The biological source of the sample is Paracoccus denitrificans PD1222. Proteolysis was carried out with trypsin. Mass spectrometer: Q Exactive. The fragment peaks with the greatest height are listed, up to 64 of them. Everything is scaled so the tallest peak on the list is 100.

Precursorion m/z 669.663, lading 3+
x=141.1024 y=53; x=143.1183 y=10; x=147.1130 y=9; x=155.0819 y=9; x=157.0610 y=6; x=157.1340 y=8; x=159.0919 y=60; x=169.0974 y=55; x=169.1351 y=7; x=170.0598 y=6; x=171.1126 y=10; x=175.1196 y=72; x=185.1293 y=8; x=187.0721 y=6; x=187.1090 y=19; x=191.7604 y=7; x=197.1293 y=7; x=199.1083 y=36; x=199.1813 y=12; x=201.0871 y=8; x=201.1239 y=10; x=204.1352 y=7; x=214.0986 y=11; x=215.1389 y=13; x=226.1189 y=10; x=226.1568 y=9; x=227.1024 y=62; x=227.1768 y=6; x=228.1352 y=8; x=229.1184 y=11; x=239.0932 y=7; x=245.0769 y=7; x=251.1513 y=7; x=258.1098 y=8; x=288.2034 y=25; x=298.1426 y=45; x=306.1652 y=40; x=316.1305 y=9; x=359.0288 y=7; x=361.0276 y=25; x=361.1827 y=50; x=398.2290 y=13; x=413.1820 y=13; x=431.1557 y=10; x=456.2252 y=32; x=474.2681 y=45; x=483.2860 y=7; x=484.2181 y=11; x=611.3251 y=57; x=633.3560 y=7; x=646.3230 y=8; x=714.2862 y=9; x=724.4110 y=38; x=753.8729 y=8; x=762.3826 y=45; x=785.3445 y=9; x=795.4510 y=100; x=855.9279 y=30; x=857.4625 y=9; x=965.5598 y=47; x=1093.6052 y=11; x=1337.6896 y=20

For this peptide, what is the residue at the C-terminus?
The residue is arginine (R).

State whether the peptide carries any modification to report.
No, none to report.

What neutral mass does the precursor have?
Using (m/z − 1.00728) × 3, the mass is 2005.967 Da.

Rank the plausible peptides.
* APEWWDEQGIALHLGER (confident, 99%)

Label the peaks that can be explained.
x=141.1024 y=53 a2; x=143.1183 y=10 int GI-CO; x=147.1130 y=9 unassigned; x=155.0819 y=9 unassigned; x=157.0610 y=6 unassigned; x=157.1340 y=8 int IA-CO; x=159.0919 y=60 immonium W; x=169.0974 y=55 b2; x=169.1351 y=7 unassigned; x=170.0598 y=6 unassigned; x=171.1126 y=10 int GI; x=175.1196 y=72 y1; x=185.1293 y=8 int IA; x=187.0721 y=6 int GE; x=187.1090 y=19 unassigned; x=191.7604 y=7 unassigned; x=197.1293 y=7 unassigned; x=199.1083 y=36 int PE-CO; x=199.1813 y=12 unassigned; x=201.0871 y=8 unassigned; x=201.1239 y=10 unassigned; x=204.1352 y=7 unassigned; x=214.0986 y=11 unassigned; x=215.1389 y=13 unassigned; x=226.1189 y=10 unassigned; x=226.1568 y=9 unassigned; x=227.1024 y=62 int PE; x=227.1768 y=6 unassigned; x=228.1352 y=8 unassigned; x=229.1184 y=11 unassigned; x=239.0932 y=7 unassigned; x=245.0769 y=7 int DE; x=251.1513 y=7 int LH; x=258.1098 y=8 int EQ; x=288.2034 y=25 unassigned; x=298.1426 y=45 b3; x=306.1652 y=40 y5²⁺; x=316.1305 y=9 int EW; x=359.0288 y=7 unassigned; x=361.0276 y=25 unassigned; x=361.1827 y=50 y3; x=398.2290 y=13 y7²⁺; x=413.1820 y=13 int PEW; x=431.1557 y=10 int WDE; x=456.2252 y=32 a4; x=474.2681 y=45 y4; x=483.2860 y=7 y9²⁺; x=484.2181 y=11 b4; x=611.3251 y=57 y5; x=633.3560 y=7 unassigned; x=646.3230 y=8 unassigned; x=714.2862 y=9 int PEWWD; x=724.4110 y=38 y6; x=753.8729 y=8 y13-NH3²⁺; x=762.3826 y=45 y13²⁺; x=785.3445 y=9 unassigned; x=795.4510 y=100 y7; x=855.9279 y=30 unassigned; x=857.4625 y=9 unassigned; x=965.5598 y=47 y9; x=1093.6052 y=11 y10; x=1337.6896 y=20 y12

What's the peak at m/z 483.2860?
m/z 483.2860 is y9²⁺: the last 9 residues (GIALHLGER), charge 2+.